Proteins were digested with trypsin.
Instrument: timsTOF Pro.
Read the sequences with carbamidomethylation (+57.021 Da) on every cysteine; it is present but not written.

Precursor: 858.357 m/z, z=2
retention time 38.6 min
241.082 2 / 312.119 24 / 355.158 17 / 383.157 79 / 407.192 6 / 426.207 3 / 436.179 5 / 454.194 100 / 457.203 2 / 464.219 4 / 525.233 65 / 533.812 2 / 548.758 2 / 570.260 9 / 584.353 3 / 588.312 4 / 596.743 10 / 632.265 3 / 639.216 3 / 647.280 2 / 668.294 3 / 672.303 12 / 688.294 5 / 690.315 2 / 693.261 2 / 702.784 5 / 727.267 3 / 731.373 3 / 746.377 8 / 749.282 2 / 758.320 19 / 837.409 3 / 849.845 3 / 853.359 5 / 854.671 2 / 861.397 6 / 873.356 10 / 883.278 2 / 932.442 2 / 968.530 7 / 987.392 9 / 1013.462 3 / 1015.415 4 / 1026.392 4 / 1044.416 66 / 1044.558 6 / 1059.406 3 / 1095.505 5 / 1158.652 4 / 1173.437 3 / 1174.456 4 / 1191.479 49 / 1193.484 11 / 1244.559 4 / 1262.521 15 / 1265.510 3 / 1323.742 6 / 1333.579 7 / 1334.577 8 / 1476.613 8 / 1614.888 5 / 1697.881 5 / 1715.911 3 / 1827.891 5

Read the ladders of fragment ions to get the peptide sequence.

With a charge of 2+, the precursor at m/z 858.357 amounts to 1714.699 Da as a neutral molecule.

The y series goes from the C-terminus, and its starting value is water plus a proton (19.018):
y(n) 407.192: +388.174 = residues not identified by this step
y(n) 570.260: +163.068 = Y
y(n) 758.320: +188.060 = a gap that could be G + M, or S + T
y(n) 873.356: +115.036 = D
y(n) 987.392: +114.036 = N
y(n) 1044.416: +57.024 = G
y(n) 1191.479: +147.063 = F
y(n) 1262.521: +71.042 = A
The gap from the last y ion to the whole peptide (MH+) is 453.19, which corresponds to residues not identified by this step

Reading from the N-terminal end, the b series starts at a proton (1.007):
b(n) 241.082: +240.075 = residues not identified by this step
b(n) 312.119: +71.037 = A
b(n) 383.157: +71.038 = A
b(n) 454.194: +71.037 = A
b(n) 525.233: +71.039 = A
b(n) 672.303: +147.070 = F
b(n) 1015.415: +343.112 = residues not identified by this step

Joining the ladders at b 1015.415 and y 758.320: 57.02 = G
Joining the ladders at b 1015.415 and y 570.260: 131.04 = M

What the steps support is (240.075 Da)AAAAFGNDGMY(388.174 Da); they leave the rest open.

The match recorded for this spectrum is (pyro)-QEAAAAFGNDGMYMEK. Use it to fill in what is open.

Gap 240.075 -> (pyro)-QE (240.075)
Gap 388.174 -> MEK (388.178)
Calculated mass 1714.697 Da; observed 1714.699 Da.

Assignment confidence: very high
Peak assignments: 454.194: b_5+, 383.157: b_4+, 1044.416: y_9+, 525.233: b_6+, 1191.479: y_10+, 312.119: b_3+, 758.320: y_6+, 1262.521: y_11+, 672.303: b_7+, 873.356: y_7+, 987.392: y_8+, 570.260: y_4+, 407.192: y_3+, 436.179: b_5-H2O+, 1026.392: y_9-H2O+, 1015.415: b_11+, 1174.456: y_10-NH3+, 849.845: p-NH3++, 241.082: b_2+
Apparently also in the isolation window: RNTLVNGGGVILEGVYADGTPNTTR, 3+, precursor 858.78. Ions: 584.353: b_5+, 588.312: y_5+, 746.377: y_7+, 932.442: y_9+, 968.530: b_10+, 1095.505: y_10+, 1323.742: b_13+